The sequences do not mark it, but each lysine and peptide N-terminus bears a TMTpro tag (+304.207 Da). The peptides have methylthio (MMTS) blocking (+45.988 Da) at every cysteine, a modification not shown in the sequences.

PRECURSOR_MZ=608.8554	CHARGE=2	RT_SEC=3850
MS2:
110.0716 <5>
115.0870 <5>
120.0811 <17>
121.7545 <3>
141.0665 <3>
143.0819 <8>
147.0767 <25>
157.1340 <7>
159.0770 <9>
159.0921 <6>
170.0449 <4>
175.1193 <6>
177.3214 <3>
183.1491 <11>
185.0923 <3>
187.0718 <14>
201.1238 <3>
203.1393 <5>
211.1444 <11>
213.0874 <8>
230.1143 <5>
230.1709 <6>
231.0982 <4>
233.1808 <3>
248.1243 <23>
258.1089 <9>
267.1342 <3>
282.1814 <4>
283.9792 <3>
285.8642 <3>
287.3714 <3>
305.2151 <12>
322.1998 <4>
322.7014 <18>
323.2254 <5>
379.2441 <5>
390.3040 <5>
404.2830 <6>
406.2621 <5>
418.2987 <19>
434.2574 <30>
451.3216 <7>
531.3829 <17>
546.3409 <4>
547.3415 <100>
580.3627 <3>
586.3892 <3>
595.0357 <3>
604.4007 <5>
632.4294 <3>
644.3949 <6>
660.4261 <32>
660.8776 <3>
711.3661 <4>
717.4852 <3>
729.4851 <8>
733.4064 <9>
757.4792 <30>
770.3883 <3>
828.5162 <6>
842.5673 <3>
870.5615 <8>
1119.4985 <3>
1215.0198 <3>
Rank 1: ELPLAADAL 0.99
Modifications: only the fixed ones | Chemical formula: C49[13C]7H94N10[15N]2O17 | Calculated monoisotopic mass: 1215.7035 Da | Error: -6.0 ppm | Cleavages seen: 6 of 8 | Source protein: Plakophilin-3 (PKP3, Q9Y446) | Residues: 579-587 | Taxon: Homo sapiens | Specificity: one end was not made by the enzyme | Residues the ladder does not order: A6-D7, A8-L9
Assignments: y(2) 203.1393, internal-AAD 258.1089, internal-PLA 282.1814, cleaved tag 305.2151, a(1) 406.2621, b(1) 434.2574, b(2) 547.3415, b(3) 644.3949, a(4) 729.4851, b(4) 757.4792, b(5) 828.5162

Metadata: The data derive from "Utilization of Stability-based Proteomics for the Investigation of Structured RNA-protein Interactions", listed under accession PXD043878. This sample is of Homo sapiens origin. Experimental condition: strain: LNCaP; material: nuclear lysate. The protease used was trypsin. Tandem mass spectra were obtained on Orbitrap Exploris 480 by means of HCD fragmentation.